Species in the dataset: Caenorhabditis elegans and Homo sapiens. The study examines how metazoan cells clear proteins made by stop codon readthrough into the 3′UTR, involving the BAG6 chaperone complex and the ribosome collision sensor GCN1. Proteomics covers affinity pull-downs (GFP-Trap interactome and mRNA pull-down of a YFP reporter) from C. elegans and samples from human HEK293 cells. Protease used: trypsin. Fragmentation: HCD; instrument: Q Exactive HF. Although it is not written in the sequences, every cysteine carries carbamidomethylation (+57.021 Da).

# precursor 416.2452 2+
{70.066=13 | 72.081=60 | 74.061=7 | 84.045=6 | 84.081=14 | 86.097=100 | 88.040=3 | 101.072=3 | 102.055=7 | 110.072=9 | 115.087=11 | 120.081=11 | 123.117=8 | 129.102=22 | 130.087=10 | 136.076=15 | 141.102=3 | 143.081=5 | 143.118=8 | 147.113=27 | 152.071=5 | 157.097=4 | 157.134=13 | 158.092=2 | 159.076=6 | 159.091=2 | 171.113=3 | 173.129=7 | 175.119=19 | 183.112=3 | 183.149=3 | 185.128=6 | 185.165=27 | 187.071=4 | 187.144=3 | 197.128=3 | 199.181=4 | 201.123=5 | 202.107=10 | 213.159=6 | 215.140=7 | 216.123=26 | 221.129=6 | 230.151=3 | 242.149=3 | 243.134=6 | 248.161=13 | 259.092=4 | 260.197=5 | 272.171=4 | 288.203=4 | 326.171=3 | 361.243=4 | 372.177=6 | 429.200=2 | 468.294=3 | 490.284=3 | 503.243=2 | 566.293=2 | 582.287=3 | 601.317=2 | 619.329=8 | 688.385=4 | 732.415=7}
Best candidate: VLEELTK - 99%
Chemical formula: C37H66N8O13
Theoretical neutral mass: 830.4749 Da
Matched intensity: 59%
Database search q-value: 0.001
Protein's organism: Caenorhabditis elegans
Observed mass: 830.476 Da
Order not shown by the fragments: none
Explained peaks:
147.113 y1
248.161 y2
361.243 y3
490.284 y4
619.329 y5
732.415 y6
213.159 b2
129.102 y1-H2O
130.087 y1-NH3
230.151 y2-H2O
601.317 y5-H2O
185.165 a2
187.144 LT-CO internal
197.128 LT-H2O internal
215.140 LT internal
243.134 LE internal
259.092 EE internal
372.177 LEE internal
72.081 immonium V
74.061 immonium T
84.045 immonium E-H2O
84.081 immonium K-NH3
86.097 immonium L/I
102.055 immonium E